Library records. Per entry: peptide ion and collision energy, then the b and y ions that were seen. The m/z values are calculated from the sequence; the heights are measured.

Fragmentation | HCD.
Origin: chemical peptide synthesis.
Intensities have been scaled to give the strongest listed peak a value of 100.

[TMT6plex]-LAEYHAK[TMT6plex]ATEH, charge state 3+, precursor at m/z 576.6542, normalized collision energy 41
1022.558 [1.0] = y7+; 914.493 [4.0] = b6+; 885.499 [8.0] = y6+; 843.456 [10.0] = b5+;
814.462 [6.0] = y5+; 786.943 [4.0] = b10++; 722.422 [4.0] = b9++; 706.397 [45.0] = b4+;
671.898 [7.0] = b8++; 636.379 [16.0] = b7++; 593.314 [2.0] = y8++; 543.334 [69.0] = b3+;
511.783 [3.0] = y7++; 457.750 [7.0] = b6++; 457.204 [5.0] = y4+; 443.253 [4.0] = y6++;
422.232 [20.0] = b5++; 414.291 [19.0] = b2+; 407.735 [2.0] = y5++; 386.167 [5.0] = y3+;
343.254 [17.0] = b1+; 285.119 [8.0] = y2+; 156.077 [100.0] = y1+

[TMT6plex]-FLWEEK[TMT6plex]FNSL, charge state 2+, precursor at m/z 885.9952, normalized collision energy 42
1394.752 [3.0] = y9+; 1281.668 [7.0] = y8+; 1095.588 [5.0] = y7+; 966.546 [6.0] = y6+;
934.487 [13.0] = b5+; 837.503 [10.0] = y5+; 805.445 [22.0] = b4+; 776.932 [4.0] = b8++;
719.910 [2.0] = b7++; 676.402 [18.0] = b3+; 646.376 [6.0] = b6++; 490.323 [58.0] = b2+;
377.239 [100.0] = b1+; 219.134 [1.0] = y2+; 132.102 [1.0] = y1+

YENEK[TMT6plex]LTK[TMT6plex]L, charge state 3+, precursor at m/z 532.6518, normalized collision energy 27
893.457 [1.0] = b5+; 732.927 [1.0] = b8++; 716.942 [19.0] = y8++; 703.492 [31.0] = y4+;
652.421 [100.0] = y7++; 595.400 [19.0] = y6++; 590.407 [65.0] = y3+; 554.298 [6.0] = b7++;
536.199 [4.0] = b4+; 530.878 [35.0] = y5++; 503.774 [12.0] = b6++; 489.360 [38.0] = y2+;
447.232 [34.0] = b5++; 407.156 [7.0] = b3+; 293.113 [39.0] = b2+; 132.102 [1.0] = y1+

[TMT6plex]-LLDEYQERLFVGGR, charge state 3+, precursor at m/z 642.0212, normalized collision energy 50
1120.572 [3.0] = b7+; 991.530 [3.0] = b6+; 863.471 [7.0] = b5+; 791.405 [2.0] = y13++;
700.408 [41.0] = b4+; 677.349 [2.0] = y11++; 648.383 [19.0] = y6+; 638.840 [4.0] = b8++;
612.828 [2.0] = y10++; 571.365 [100.0] = b3+; 535.299 [22.0] = y5+; 467.267 [2.0] = y8++;
456.338 [23.0] = b2+; 402.746 [3.0] = y7++; 388.230 [19.0] = y4+; 343.254 [52.0] = b1+;
289.162 [23.0] = y3+; 232.140 [6.0] = y2+; 175.119 [41.0] = y1+

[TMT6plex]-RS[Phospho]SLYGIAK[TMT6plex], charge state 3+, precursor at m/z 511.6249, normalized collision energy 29
980.598 [7.0] = y7+; 973.471 [2.0] = b6+; 916.449 [1.0] = b5+; 893.566 [3.0] = y6+;
780.482 [31.0] = y5+; 753.386 [3.0] = b4+; 617.418 [75.0] = y4+; 579.299 [13.0] = b8++;
560.397 [17.0] = y3+; 543.781 [42.0] = b7++; 490.803 [1.0] = y7++; 487.239 [54.0] = b6++;
458.728 [76.0] = b5++; 447.313 [100.0] = y2+; 390.744 [3.0] = y5++; 386.271 [1.0] = b1+;
377.197 [47.0] = b4++; 376.276 [33.0] = y1+; 320.654 [15.0] = b3++; 280.702 [2.0] = y3++;
277.138 [27.0] = b2++; 224.160 [2.0] = y2++; 193.639 [3.0] = b1++

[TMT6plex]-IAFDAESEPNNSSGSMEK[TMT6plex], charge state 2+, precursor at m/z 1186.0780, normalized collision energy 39
1695.769 [1.0] = y14+; 1495.690 [4.0] = y12+; 1417.680 [1.0] = b11+; 1408.658 [2.0] = y11+;
1303.637 [2.0] = b10+; 1279.615 [40.0] = y10+; 1182.562 [4.0] = y9+; 1092.541 [22.0] = b8+;
1068.519 [8.0] = y8+; 963.498 [19.0] = b7+; 954.476 [15.0] = y7+; 876.466 [34.0] = b6+;
867.444 [18.0] = y6+; 780.412 [23.0] = y5+; 747.424 [20.0] = b5+; 723.391 [13.0] = y4+;
676.387 [100.0] = b4+; 636.359 [16.0] = y3+; 561.360 [21.0] = b3+; 505.318 [25.0] = y2+;
414.291 [63.0] = b2+; 376.276 [56.0] = y1+; 343.254 [78.0] = b1+

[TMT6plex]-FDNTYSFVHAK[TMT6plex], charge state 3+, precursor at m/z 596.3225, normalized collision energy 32
1203.588 [30.0] = b8+; 1104.520 [36.0] = b7+; 1080.604 [1.0] = y7+; 957.452 [39.0] = b6+;
917.541 [8.0] = y6+; 870.419 [16.0] = b5+; 830.509 [6.0] = y5+; 707.356 [37.0] = b4+;
706.346 [6.0] = b10++; 705.864 [1.0] = y10++; 683.440 [18.0] = y4+; 670.827 [10.0] = b9++;
648.351 [3.0] = y9++; 606.308 [11.0] = b3+; 591.329 [1.0] = y8++; 584.372 [100.0] = y3+;
540.806 [1.0] = y7++; 492.266 [9.0] = b2+; 459.274 [4.0] = y6++; 447.313 [93.0] = y2+;
415.758 [4.0] = y5++; 377.239 [1.0] = b1+; 376.276 [35.0] = y1+; 342.224 [10.0] = y4++;
292.690 [66.0] = y3++

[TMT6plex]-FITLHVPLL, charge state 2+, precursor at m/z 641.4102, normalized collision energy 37
940.582 [8.0] = b6+; 841.513 [47.0] = b5+; 704.454 [100.0] = b4+; 591.370 [34.0] = b3+;
519.321 [2.0] = b7++; 490.323 [10.0] = b2+; 470.795 [7.0] = b6++; 441.307 [2.0] = y4+;
421.260 [40.0] = b5++; 377.239 [8.0] = b1+; 342.239 [35.0] = y3+; 245.186 [16.0] = y2+

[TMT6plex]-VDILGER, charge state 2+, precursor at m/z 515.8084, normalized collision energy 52
727.455 [1.0] = b5+; 702.378 [2.0] = y6+; 670.434 [2.0] = b4+; 587.351 [14.0] = y5+;
557.350 [14.0] = b3+; 474.267 [4.0] = y4+; 444.266 [100.0] = b2+; 361.183 [5.0] = y3+;
329.239 [13.0] = b1+; 304.162 [3.0] = y2+; 175.119 [58.0] = y1+

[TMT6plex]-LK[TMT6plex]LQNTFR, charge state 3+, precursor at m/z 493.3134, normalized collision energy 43
1135.678 [1.0] = y7+; 941.655 [1.0] = b4+; 778.421 [15.0] = y6+; 700.512 [4.0] = b2+;
665.337 [11.0] = y5+; 652.411 [3.0] = b7++; 578.876 [2.0] = b6++; 568.343 [4.0] = y7++;
537.278 [13.0] = y4+; 528.352 [30.0] = b5++; 471.331 [58.0] = b4++; 423.235 [11.0] = y3+;
407.302 [45.0] = b3++; 350.760 [64.0] = b2++; 343.254 [40.0] = b1+; 322.187 [20.0] = y2+;
175.119 [100.0] = y1+